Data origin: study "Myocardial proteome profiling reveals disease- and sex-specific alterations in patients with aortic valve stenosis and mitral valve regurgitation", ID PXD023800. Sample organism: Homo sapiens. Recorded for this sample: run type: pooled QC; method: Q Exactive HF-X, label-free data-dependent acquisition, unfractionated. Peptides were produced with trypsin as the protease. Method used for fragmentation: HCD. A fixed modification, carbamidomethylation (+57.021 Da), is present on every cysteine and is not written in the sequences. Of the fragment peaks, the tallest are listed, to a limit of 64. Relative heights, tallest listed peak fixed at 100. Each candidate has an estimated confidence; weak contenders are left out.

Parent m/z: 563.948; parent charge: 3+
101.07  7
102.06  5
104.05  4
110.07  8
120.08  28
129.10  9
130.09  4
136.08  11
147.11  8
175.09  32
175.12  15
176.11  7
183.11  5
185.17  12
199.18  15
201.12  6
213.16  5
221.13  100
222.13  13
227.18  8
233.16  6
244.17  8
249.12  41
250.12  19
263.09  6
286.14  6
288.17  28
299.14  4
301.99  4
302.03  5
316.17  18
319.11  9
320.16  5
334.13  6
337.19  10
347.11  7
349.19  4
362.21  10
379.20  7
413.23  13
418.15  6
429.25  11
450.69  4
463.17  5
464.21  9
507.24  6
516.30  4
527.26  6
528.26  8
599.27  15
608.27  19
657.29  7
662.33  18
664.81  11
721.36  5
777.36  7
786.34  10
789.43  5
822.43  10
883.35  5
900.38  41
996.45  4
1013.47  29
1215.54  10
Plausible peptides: {"TFLIW(+15.99)INEEDHTR": "90%"}
Modified residues: oxidation on W5; Elemental formula: C76H112N20O24; Calculated monoisotopic mass: 1688.8158 Da; Matched intensity: 61%; Bonds covered: 10 of 12; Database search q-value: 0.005; From protein: Creatine kinase S-type, mitochondrial (CKMT2, P17540); Protein positions: 258-270; Organism: Homo sapiens; Observed mass: 1688.822 Da
Peak annotations:
mz,ion
102.06,immonium E
110.07,immonium H
120.08,immonium F
175.12,y(1)
199.18,int(LI-CO)
221.13,a(2)
227.18,int(LI)
249.12,b(2)
288.17,int(IW(+15.99)-CO)
316.17,int(IW(+15.99))
362.21,b(3)
413.23,y(3)
429.25,int(LIW(+15.99))
450.69,y(7)(2+)
507.24,y(8)(2+)
528.26,y(4)
599.27,y(9)-H2O(2+)
608.27,y(9)(2+)
657.29,y(5)
664.81,y(10)(2+)
721.36,y(11)(2+)
786.34,y(6)
883.35,y(7)-NH3
900.38,y(7)
996.45,y(8)-NH3
1013.47,y(8)
1215.54,y(9)